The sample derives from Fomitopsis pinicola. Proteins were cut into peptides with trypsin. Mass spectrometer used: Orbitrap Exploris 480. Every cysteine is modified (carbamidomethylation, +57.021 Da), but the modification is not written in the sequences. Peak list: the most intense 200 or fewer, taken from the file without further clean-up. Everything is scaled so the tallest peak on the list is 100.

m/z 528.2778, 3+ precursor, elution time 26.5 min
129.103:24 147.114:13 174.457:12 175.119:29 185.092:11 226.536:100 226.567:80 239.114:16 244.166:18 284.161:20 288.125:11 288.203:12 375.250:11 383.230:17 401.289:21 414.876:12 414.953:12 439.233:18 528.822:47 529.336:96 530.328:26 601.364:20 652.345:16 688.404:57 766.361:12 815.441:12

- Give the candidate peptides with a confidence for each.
  #1 THTVVNNESAEIIR (99%)

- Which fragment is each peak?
  * 175.119 = y1 +R
* 288.203 = y2 +I
* 401.289 = y3 +I
* 530.328 = y4 +E
* 601.364 = y5 +A
* 688.404 = y6 +S
* 239.114 = b2 +TH
* 439.233 = b4 +TV
* 652.345 = b6 +VN

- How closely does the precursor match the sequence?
  Error +0.3 ppm vs. calculated m/z 528.2776.

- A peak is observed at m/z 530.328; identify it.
  That's y4 at m/z 530.328, in other words the last 4 residues (EIIR), charge 1+.

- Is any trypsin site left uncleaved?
  The peptide contains none.